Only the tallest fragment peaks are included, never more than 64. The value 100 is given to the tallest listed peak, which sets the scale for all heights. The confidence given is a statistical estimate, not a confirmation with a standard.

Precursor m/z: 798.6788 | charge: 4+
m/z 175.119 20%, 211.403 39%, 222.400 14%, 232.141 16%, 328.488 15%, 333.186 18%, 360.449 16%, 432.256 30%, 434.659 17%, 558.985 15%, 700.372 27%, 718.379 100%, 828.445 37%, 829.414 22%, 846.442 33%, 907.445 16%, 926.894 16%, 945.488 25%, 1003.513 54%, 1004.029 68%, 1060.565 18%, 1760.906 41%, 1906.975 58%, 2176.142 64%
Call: IDLGVHVDGFIANVAHTFVIGVAQGTQVTGR 90%
Modified residues: none
Molecular formula: C143H227N41O42
Theoretical neutral mass: 3190.6887 Da
Explained intensity: 65%
Bonds covered: 9 of 30
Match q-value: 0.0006
Protein: Proliferation-associated protein 2G4 (Pa2g4, G3HRK0)
Organism: Cricetulus griseus
Measured neutral mass: 3190.686 Da
Assignments:
m/z 175.119: y1+
m/z 232.141: y2+
m/z 333.186: y3+
m/z 432.256: y4+
m/z 700.372: y7-H2O+
m/z 718.379: y7+
m/z 828.445: y8-H2O+
m/z 829.414: y8-NH3+
m/z 846.442: y8+
m/z 945.488: b18-NH3++
m/z 1003.513: b19++
m/z 1906.975: b18+
m/z 2176.142: b21+

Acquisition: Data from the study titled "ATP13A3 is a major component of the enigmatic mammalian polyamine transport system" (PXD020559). The sample comes from Cricetulus griseus. The sample: strain: CHO cells; material: cells; extract: membrane fraction. The protein sample was treated with trypsin for digestion. The mass spectrometer was Q Exactive HF. Fragment peaks have been charge-reduced to 1+ wherever their charge could be determined.